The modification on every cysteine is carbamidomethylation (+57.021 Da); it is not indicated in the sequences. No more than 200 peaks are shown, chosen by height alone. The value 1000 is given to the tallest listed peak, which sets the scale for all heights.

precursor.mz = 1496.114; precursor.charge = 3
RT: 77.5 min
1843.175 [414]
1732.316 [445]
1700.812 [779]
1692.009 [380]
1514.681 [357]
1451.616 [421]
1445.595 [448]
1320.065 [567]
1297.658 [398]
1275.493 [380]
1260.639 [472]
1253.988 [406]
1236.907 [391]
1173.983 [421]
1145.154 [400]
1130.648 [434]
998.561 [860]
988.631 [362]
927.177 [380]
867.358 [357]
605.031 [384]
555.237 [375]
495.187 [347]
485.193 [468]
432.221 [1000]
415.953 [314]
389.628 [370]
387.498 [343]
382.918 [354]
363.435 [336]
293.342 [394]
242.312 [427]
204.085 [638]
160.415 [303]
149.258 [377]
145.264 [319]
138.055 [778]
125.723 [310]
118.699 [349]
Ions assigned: no ion series assigned
Best candidate: no reliable match
Observed mass: 4485.320 Da

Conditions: Cleavage enzyme: trypsin. Instrument | LTQ Orbitrap Velos.